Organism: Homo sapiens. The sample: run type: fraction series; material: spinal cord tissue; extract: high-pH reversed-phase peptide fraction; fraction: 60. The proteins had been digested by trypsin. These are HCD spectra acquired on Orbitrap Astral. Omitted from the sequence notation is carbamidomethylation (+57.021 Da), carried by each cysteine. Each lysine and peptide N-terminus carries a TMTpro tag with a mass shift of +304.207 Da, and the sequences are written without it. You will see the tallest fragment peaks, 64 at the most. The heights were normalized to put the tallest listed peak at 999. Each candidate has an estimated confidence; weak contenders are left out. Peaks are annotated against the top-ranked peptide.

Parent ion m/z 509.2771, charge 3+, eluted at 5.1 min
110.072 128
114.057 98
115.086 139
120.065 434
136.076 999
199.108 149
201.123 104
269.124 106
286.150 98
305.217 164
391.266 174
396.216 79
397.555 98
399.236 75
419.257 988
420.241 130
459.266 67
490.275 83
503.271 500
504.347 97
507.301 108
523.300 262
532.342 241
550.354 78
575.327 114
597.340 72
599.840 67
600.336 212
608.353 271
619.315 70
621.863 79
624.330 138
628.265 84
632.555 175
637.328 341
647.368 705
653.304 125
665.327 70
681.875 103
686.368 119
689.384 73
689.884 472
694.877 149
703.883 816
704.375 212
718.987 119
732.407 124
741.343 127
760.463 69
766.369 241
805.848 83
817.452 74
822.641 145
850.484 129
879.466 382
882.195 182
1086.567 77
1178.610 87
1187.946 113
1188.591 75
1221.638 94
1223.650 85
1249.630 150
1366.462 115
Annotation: 120.065 [y(1) +T]; 637.328 [y(5)]; 766.369 [y(6) +E]; 879.466 [y(7) +I]; 419.257 [b(1) +N]; 532.342 [b(2) +L]; 647.368 [b(3) +D]; 760.463 [b(4) +I]; 523.300 [b(6)(2+) +ER]; 703.883 [b(9)(2+) +PTY]; 619.315 [y(5)-18]; 694.877 [b(9)-18(2+)]; 391.266 [a(1)]; 504.347 [a(2)]; 503.271 [p-18(3+)]; 199.108 [PT internal]; 286.150 [ER internal]; 399.236 [IER internal]; 136.076 [immonium Y]; 305.217 [cleaved tag]
Proposed peptides:
1. NLDIERPTYT, 99%
Mods: only the fixed ones
Precursor mass error: -0.9 ppm
Bond coverage: 7 of 9
Observed mass: 1524.809 Da
Termini: one end was not made by the enzyme
Order not shown by the fragments: P7-Y9